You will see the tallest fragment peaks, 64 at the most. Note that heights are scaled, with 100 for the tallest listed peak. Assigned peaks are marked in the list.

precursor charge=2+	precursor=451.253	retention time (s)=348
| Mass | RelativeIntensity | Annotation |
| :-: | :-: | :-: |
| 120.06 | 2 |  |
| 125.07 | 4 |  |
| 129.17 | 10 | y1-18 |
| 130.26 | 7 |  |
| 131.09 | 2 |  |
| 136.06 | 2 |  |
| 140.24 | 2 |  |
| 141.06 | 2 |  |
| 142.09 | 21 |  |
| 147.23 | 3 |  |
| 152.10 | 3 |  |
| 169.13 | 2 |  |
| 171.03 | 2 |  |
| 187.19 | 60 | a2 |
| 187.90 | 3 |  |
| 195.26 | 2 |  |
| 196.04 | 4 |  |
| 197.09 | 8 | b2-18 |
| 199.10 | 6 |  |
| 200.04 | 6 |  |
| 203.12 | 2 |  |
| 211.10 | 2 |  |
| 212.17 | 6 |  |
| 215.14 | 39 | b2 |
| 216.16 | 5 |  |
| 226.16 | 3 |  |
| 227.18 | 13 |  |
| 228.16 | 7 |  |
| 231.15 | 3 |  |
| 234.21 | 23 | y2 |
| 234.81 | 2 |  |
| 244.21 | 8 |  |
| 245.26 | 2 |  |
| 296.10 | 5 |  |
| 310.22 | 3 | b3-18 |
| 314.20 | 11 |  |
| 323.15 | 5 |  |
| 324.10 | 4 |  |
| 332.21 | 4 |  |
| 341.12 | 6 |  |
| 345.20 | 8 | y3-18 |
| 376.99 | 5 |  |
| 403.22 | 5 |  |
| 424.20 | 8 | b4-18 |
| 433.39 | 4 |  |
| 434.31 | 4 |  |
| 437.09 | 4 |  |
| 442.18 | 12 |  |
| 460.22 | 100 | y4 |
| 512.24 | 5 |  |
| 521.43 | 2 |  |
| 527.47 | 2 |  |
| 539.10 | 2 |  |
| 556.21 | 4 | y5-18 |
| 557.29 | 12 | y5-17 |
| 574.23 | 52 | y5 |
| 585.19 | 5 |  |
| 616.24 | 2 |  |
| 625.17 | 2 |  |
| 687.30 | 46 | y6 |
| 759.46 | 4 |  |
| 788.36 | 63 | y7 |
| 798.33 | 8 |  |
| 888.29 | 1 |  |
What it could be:
1) ITINPESK [firm, 99%]
Molecular formula: C39H68N10O14; Calculated mass: 900.4916 Da; Intensity explained: 66%; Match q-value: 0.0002; Order not fixed by the main ion series: P5-E6, S7-K8

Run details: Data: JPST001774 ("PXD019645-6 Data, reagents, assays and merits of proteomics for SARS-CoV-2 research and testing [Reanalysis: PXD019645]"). Digestion protease: trypsin. The mass spectrometer used for acquisition was Orbitrap Fusion Lumos. The fragment scans are low resolution (about ±0.5 m/z).